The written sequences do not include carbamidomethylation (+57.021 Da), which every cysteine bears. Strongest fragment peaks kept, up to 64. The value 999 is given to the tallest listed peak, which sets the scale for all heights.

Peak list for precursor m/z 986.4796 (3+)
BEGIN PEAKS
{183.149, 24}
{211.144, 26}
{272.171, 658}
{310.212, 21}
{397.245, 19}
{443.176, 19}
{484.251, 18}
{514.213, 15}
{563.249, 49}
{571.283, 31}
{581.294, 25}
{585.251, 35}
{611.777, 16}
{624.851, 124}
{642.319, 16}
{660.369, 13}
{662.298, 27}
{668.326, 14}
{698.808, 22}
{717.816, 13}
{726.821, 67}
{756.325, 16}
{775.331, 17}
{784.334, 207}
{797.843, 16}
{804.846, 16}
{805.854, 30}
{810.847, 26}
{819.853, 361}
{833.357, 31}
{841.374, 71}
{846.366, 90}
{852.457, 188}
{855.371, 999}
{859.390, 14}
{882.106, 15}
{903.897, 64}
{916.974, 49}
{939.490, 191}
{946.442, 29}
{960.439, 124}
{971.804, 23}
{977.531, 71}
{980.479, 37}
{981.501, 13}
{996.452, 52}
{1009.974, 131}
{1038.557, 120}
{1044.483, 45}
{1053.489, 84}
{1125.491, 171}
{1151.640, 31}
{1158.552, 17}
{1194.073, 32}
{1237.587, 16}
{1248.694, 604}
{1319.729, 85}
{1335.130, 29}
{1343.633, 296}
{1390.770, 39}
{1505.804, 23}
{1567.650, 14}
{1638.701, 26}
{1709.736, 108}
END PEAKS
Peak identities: 855.371 (b17++); 272.171 (y2); 1248.694 (y12); 819.853 (b16++); 1343.633 (b27++); 784.334 (b15++); 939.490 (y9); 852.457 (y8); 1125.491 (b11); 1009.974 (b20++); 624.851 (y12++); 960.439 (b19++); 1038.557 (y10); 1709.736 (b17); 846.366 (b17-H2O++); 1319.729 (y13); 1053.489 (b21++); 841.374 (b9-H2O); 726.821 (b14++); 903.897 (b18++); 996.452 (b10); 916.974 (y18++); 563.249 (b11++); 1044.483 (b21-H2O++); 1390.770 (y14); 980.479 (parent-H2O+++); 585.251 (int(PTEDAA)); 1194.073 (b24++); 1151.640 (y11); 571.283 (y5); 1335.130 (b27-NH3++); 662.298 (b13++); 810.847 (b16-H2O++); 1638.701 (b16); 211.144 (int(PI)); 581.294 (int(PLASPD)); 183.149 (int(PI-CO)); 1505.804 (y15); 310.212 (int(PIV)); 443.176 (int(PTED)); 397.245 (int(PIVS)); 484.251 (y4); 775.331 (b15-H2O++); 1158.552 (b23++); 1237.587 (b25++); 642.319 (y6); 611.777 (b12++); 882.106 (y26+++); 514.213 (int(PTEDA)); 859.390 (b9); 1567.650 (b15); 981.501 (y19++); 717.816 (b14-H2O++); 660.369 (y13++)
Ranked matches:
#1 TPDGASRSSHEPTEDAAPIVSPLASPDPR, probability 99%
Modifications: none
Calculated mass: 2956.4163 Da
Precursor error: +0.2 ppm
Order taken from the database: T1-D3, G4-S9, P22-L23, P26-D27, P28-R29

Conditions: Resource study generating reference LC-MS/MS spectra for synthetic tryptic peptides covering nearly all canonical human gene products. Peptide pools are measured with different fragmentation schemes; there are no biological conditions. Sample conditions: run type: standard. Ion dissociation was performed by HCD. The sample consists of synthetic peptides.